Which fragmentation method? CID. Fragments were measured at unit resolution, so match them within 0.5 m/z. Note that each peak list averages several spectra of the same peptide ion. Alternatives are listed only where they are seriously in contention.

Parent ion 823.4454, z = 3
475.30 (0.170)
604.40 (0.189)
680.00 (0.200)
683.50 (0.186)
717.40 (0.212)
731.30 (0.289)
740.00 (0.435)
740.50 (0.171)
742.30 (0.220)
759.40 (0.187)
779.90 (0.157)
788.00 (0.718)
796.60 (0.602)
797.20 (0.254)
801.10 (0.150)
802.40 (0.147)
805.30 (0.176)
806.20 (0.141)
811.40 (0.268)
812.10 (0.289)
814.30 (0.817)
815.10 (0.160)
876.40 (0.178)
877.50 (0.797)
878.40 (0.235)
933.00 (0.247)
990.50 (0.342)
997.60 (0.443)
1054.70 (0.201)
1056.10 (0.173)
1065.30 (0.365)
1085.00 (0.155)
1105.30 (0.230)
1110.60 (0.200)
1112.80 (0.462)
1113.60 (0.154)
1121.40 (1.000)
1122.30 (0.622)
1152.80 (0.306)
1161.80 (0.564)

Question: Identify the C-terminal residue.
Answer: Lysine, K.

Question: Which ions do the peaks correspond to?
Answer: y4+ at 475.30; y6+ +LE at 717.40; y7+ +C[+57.0215] at 877.50; y8+ +I at 990.50; y12++ at 680.00; y14++ +FS at 797.20; y19++ at 1065.30; y20++ +L at 1121.40; b10+ at 1110.60; b13++ +PTG at 683.50; b14++ +L at 740.00; b15++ +I at 796.60; b17++ +C[+57.0215]L at 933.00; b18++ +E at 997.60; b19++ +N at 1054.70; b20++ +T at 1105.30; b21++ +I at 1161.80; b21-H2O++ at 1152.80; y5+ or b11++ at 604.40; b8+ or b16++ at 876.40; y7+ isotope at 878.40

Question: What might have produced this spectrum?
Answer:
- LILGNDIHFSPTGLIC[+57.0215]LENTIK (0.99)

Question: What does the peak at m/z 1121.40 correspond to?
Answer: That's y20++ at m/z 1121.40, in other words the last 20 residues (LGNDIHFSPTGLICLENTIK), charge 2+.

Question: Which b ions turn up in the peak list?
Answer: b10, b13, b14, b15, b17, b18, b19, b20 and b21.

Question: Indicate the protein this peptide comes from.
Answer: Probable low-specificity L-threonine aldolase (gly1, O13940), residues 148 to 169.

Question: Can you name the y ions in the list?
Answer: y4, y6, y7, y8, y12, y14, y19 and y20.